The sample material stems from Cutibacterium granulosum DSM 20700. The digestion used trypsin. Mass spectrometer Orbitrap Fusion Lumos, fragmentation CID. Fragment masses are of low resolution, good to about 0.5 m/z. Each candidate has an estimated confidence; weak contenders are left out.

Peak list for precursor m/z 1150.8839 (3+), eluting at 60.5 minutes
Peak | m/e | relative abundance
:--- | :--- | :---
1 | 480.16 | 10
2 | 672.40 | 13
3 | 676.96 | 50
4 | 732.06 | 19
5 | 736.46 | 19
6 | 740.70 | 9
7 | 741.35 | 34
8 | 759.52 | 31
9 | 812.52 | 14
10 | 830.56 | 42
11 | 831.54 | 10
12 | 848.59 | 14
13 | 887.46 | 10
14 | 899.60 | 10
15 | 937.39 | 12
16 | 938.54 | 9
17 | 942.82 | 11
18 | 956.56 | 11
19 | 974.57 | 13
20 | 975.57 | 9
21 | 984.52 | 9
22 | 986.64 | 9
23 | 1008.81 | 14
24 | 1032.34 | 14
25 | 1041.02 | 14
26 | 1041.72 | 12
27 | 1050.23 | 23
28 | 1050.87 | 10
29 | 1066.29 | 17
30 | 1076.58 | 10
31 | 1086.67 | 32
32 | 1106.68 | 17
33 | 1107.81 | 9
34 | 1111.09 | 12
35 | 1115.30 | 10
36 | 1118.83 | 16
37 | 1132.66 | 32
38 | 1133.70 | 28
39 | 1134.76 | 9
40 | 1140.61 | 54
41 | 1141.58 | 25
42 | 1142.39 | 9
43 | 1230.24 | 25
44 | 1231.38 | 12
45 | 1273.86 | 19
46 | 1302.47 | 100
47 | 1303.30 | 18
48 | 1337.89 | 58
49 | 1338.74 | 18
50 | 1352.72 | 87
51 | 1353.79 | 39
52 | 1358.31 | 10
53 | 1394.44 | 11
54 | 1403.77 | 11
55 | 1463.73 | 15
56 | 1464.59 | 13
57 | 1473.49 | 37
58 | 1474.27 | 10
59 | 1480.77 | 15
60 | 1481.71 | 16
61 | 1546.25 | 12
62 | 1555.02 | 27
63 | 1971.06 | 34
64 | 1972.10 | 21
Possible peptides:
1) GATIYGTLAGSGISADAHDIVQPDPSGYGQASAM[Oxidation]R (0.90)
Mods: oxidation on M34 | Chemical formula: C146H228N42O53S | Precursor mass error: +4.1 ppm | Explained intensity: 66% | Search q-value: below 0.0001 | Stretches of unproven order: G1-I4, G6-T7, G12-A15, A17-V21, P23-D24, P25-S26, G29-A31, S32-R35
Ion assignments:
- 480.16: y4
- 676.96: y13^2
- 736.46: y7
- 759.52: b8-18
- 830.56: b9-18
- 831.54: b9-18 isotope
- 848.59: b9
- 887.46: b10-18
- 899.60: y8
- 956.56: y9
- 974.57: b11-18
- 975.57: b11-18 isotope
- 1008.81: y19^2
- 1050.23: b22^2
- 1066.29: y20^2
- 1140.61: y11
- 1141.58: y11 isotope
- 1230.24: y24^2
- 1273.86: y25^2
- 1302.47: y26^2
- 1337.89: y27^2
- 1352.72: y13
- 1353.79: y13 isotope
- 1358.31: b28^2
- 1394.44: y28^2
- 1463.73: y14-17
- 1464.59: y14-17 isotope
- 1473.49: y30^2
- 1480.77: y14
- 1481.71: y14 isotope
- 1555.02: y31^2
- 1971.06: b21
- 1972.10: b21 isotope